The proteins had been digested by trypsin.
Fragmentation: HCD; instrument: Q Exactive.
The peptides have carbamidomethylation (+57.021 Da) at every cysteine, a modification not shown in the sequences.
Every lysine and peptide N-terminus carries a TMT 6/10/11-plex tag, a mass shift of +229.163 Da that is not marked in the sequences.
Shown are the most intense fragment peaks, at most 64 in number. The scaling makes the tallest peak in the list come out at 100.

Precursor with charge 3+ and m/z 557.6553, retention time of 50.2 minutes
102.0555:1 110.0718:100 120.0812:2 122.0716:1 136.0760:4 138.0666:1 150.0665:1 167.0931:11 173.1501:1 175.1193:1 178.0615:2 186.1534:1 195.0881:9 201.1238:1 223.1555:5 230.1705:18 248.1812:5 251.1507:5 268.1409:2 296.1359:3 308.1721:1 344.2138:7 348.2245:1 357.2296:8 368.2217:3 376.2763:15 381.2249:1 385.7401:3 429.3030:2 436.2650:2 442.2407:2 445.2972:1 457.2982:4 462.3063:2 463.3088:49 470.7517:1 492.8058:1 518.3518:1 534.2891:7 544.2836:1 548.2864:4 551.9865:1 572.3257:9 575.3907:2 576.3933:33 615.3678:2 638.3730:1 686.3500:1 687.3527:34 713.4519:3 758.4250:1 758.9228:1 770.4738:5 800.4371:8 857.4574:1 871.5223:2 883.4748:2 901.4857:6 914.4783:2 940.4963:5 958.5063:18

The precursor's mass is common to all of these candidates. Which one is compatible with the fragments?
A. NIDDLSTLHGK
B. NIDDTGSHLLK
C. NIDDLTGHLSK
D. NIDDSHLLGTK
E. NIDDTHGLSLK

C = NIDDLTGHLSK. Matching b and y ions: 9 for A, 6 for B, 18 for C, 6 for D and 8 for E.

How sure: 0.99
Peak assignments:
110.0718  immonium H
463.3088  y2
687.3527  b4
576.3933  y3
230.1705  tag ion
958.5063  b7
376.2763  y1
167.0931  int GH-CO
572.3257  b3
195.0881  int GH
800.4371  b5
357.2296  y4++
344.2138  b1
901.4857  b6
223.1555  y2-H2O++
770.4738  y5
251.1507  int HL
940.4963  b7-H2O
548.2864  b8++
457.2982  b2
713.4519  y4
296.1359  int TGH
385.7401  y5++
883.4748  b6-H2O
871.5223  y6
429.3030  a2
436.2650  y6++
308.1721  int GHL
492.8058  y7++
445.2972  y2-H2O
201.1238  int LS
348.2245  y4-H2O++